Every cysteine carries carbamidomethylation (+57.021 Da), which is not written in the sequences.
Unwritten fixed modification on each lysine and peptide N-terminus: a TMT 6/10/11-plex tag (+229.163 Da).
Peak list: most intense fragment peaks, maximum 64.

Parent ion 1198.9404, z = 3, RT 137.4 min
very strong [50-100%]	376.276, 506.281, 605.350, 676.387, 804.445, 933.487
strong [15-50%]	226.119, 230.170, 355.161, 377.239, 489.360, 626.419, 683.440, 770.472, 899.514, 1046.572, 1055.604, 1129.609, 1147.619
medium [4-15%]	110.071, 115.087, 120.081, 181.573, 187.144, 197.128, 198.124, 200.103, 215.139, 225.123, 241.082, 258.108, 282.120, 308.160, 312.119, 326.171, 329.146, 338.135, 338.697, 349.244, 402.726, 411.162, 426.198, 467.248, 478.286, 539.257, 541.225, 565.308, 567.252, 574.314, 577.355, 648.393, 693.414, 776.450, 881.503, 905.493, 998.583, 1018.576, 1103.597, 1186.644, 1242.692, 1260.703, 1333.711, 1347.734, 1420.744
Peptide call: FEVAQELTLSSEAPQEADSFMGVESGHIK [confident, 99%]
Modified residues: only the fixed ones
Formula: C152[13C]8H250N36[15N]2O53S
Calculated mass: 3593.7965 Da
Mass error: +0.8 ppm
Backbone bonds with an ion: 21 of 28
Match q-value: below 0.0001
From protein: Microtubule-associated protein 2 (Map2, P20357)
Residues: 1078-1106
Species: Mus musculus
Precursor neutral mass: 3593.799 Da
Stretches of unproven order: S11-D18
Interpreted peaks:
110.07: H immonium
120.08: F immonium
187.14: int LT-28
197.13: int LT-18
198.12: int PQ-28
200.10: int AQ
215.14: int LT
226.12: int PQ
230.17: tag ion
258.11: int QE
282.12: int SGH
329.15: int AQE
349.24: a1
355.16: int PQE
376.28: y1
377.24: b1
411.16: int ESGH
426.20: int EAPQ
478.29: a2
489.36: y2
506.28: b2
541.23: int PQEAD
577.36: a3
605.35: b3
626.42: y3
648.39: a4
676.39: b4
683.44: y4
770.47: y5
776.45: a5
804.45: b5
881.50: y6-18
899.51: y6
905.49: a6
933.49: b6
998.58: y7
1018.58: a7
1046.57: b7
1055.60: y8
1129.61: b8-18
1147.62: b8
1186.64: y9
1242.69: b9-18
1260.70: b9
1333.71: y10
1347.73: b10
1420.74: y11

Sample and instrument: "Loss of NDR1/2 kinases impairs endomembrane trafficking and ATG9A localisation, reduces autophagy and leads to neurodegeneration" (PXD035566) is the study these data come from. The origin of the sample is Mus musculus. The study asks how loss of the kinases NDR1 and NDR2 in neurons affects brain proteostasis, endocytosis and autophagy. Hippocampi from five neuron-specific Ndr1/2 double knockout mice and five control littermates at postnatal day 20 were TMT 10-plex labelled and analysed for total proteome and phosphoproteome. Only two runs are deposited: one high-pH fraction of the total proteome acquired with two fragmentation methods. Recorded for this sample: strain: C57BL/6J background; material: hippocampus; time: postnatal day 20; extract: total proteome (phospho-enrichment flow-through), high-pH reversed-phase fraction; tmt mix: 5 control and 5 Ndr1/2 double knockout hippocampi; fraction: high-pH fraction 4. The protease here was trypsin. Tandem mass spectra were obtained on Orbitrap Eclipse by means of HCD fragmentation.